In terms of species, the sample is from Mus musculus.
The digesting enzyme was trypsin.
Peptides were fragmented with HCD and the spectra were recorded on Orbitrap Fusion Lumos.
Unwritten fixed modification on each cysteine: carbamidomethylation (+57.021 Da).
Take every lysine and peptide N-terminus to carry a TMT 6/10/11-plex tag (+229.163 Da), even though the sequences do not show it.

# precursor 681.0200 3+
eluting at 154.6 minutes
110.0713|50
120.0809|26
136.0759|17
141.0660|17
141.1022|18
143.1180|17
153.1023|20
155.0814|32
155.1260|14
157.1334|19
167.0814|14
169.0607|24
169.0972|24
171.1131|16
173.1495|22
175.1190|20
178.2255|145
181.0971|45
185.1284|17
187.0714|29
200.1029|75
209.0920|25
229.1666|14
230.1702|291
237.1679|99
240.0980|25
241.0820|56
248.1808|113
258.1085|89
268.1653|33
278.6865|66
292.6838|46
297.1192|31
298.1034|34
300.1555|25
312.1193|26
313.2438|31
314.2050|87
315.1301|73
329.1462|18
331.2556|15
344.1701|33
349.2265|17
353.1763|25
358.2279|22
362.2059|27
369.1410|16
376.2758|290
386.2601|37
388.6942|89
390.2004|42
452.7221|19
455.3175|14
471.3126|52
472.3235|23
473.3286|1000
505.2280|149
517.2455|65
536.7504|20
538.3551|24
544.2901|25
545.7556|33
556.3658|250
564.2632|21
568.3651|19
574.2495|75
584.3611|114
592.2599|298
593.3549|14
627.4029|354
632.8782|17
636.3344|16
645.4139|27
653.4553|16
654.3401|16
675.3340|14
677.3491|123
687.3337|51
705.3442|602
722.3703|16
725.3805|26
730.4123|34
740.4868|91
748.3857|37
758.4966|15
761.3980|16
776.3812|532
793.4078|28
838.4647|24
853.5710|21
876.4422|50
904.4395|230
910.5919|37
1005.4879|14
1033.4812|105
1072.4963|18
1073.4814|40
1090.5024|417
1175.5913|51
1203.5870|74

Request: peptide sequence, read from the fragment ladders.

The precursor sits at m/z 681.0200 with charge 3+, so the neutral mass is 2040.038 Da.

Series: y; read from: C-terminus; start: water plus a proton (19.018):
y1 376.2758: +357.2580 = K(+229.16)
y2 473.3286: +97.0528 = P
y3 654.3401: +181.0115 = T(+79.97)
y4 725.3805: +71.0404 = A
y5 838.4647: +113.0842 = L/I
MH+ exceeds the last y ion by 1202.58, corresponding to an unassigned stretch

b ladder (N-terminus first), start = proton (1.007):
b1 390.2004: +389.1931 = C(+57.02) with the terminal +229.16
b2 505.2280: +115.0276 = D
b3 592.2599: +87.0319 = S
b4 705.3442: +113.0843 = L/I
b5 776.3812: +71.0370 = A
b6 904.4395: +128.0583 = Q
b7 1033.4812: +129.0417 = E
b8 1090.5024: +57.0212 = G
b9 1203.5870: +113.0846 = L/I

The match is CDSLAQEGLLAT[Phospho]PK (calculated mass 2040.037 Da). The steps do not tell L from I, so the letters chosen there are not shown by the ladders.

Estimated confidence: 99%
Peak annotations:
internal GL-28	143.12
internal LA-28	157.13
internal EG-18	169.06
internal GL	171.11
internal LA	185.13
internal EG	187.07
internal AQ	200.10
whole tag	230.17
y2^2	237.17
internal QE-18	240.10
internal QE	258.11
y3-98^2	278.69
internal QEG-18	297.12
internal EGL	300.16
y4-98^2	314.21
internal QEG	315.13
internal AQE	329.15
a1	362.21
y1	376.28
b1	390.20
y2-18	455.32
y2	473.33
b2	505.23
y3-98	556.37
a3	564.26
b3-18	574.25
b3	592.26
y4-98	627.40
y3-18	636.33
y3	654.34
a4	677.35
b4-18	687.33
b4	705.34
y4	725.38
y5-98	740.49
a5	748.39
b5	776.38
y5	838.46
y6-98	853.57
a6	876.44
b6	904.44
y7-98	910.59
a7	1005.49
b7	1033.48
b8-18	1072.50
b8-17	1073.48
b8	1090.50
a9	1175.59
b9	1203.59